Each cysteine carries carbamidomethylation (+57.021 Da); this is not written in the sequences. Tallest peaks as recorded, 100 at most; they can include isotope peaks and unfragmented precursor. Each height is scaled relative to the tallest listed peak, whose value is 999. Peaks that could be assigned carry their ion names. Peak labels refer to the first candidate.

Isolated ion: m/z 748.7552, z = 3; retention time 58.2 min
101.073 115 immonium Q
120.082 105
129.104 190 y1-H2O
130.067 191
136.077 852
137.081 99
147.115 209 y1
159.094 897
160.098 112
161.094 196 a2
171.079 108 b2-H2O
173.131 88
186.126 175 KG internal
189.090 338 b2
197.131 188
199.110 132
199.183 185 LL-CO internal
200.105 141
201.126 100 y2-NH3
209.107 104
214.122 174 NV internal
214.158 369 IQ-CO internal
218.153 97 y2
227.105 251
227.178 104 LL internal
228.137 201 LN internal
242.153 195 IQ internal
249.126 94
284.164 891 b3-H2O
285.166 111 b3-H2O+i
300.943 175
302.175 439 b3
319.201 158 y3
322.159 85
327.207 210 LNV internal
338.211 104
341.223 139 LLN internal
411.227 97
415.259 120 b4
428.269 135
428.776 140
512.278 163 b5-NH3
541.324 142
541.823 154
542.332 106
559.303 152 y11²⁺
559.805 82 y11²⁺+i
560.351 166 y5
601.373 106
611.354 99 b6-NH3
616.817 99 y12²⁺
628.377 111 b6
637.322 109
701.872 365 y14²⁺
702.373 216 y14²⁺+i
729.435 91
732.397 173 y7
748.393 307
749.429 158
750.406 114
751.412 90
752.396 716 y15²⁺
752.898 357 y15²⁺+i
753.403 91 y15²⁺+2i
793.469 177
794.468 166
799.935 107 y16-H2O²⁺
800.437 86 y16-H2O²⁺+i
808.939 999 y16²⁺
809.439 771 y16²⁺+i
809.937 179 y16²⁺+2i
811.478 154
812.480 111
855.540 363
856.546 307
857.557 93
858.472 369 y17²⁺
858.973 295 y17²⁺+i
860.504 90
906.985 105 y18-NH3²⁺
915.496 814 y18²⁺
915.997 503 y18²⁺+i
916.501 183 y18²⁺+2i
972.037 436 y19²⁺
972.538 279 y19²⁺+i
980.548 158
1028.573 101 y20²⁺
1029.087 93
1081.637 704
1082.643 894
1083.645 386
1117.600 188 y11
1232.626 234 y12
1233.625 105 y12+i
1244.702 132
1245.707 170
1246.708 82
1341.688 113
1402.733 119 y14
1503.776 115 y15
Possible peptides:
* TSLLNVLTGIDGAEKGDIQTAK, probability 99%
Modified residues: none | Chemical formula: C96H166N26O35 | Monoisotopic mass: 2243.2009 Da | Mass error: +19.1 ppm | Cleavages seen: 14 of 21 | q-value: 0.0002 | Protein: ABC-F family ATP-binding cassette domain-containing protein (RAK27_17765, A0AAW9KBI4) | Observed mass: 2243.244 Da

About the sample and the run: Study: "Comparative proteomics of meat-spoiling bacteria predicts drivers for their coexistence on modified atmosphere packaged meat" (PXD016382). Experimental condition: material: bacterial cells; medium: meat simulation medium; time: exponential growth phase. The protease used was trypsin. The fragmentation method was HCD, and the measurements were made on Q Exactive HF-X.